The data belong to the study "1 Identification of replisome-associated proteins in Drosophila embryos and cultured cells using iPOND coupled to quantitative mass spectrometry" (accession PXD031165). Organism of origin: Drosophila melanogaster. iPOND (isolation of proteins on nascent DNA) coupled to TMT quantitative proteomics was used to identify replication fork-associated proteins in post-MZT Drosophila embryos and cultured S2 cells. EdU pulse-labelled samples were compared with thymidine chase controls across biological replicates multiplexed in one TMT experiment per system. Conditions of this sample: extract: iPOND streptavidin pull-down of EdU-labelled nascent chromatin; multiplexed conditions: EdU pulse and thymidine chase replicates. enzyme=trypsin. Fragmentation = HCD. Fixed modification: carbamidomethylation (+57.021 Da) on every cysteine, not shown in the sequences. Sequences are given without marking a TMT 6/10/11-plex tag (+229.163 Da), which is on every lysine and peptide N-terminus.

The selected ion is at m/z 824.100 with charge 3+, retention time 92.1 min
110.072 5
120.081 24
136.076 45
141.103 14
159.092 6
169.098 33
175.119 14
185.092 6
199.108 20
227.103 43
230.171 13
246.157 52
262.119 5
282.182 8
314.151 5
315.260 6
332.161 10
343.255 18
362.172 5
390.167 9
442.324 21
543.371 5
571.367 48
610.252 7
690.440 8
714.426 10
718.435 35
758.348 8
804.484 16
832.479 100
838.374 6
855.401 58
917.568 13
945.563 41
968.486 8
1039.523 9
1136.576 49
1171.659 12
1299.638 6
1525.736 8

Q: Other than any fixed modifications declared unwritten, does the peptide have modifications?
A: None.

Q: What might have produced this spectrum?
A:
1. LVEFNLPEYPALPSFYDAR (firm, 99%)

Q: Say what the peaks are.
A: 832.479: b5; 855.401: y7; 246.157: y2; 1136.576: y10; 571.367: b3; 136.076: Y immonium; 227.103: int PE; 945.563: b6; 718.435: b4; 169.098: int PA; 120.081: F immonium; 442.324: b2; 199.108: int PE-CO; 343.255: b1; 804.484: a5; 175.119: y1; 141.103: int PA-CO; 230.171: intact tag; 917.568: a6; 1171.659: b8; 332.161: int YPA; 1039.523: y9; 390.167: int PEY; 968.486: y8; 282.182: int PAL; 690.440: a4; 1525.736: y13; 758.348: y6; 610.252: int PSFYD; 315.260: a1; 838.374: y7-NH3; 1299.638: y11; 185.092: int PS; 543.371: a3; 262.119: int FN

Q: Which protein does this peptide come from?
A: Splicing factor SRp54 (Srp54, O61646), residues 139 to 157.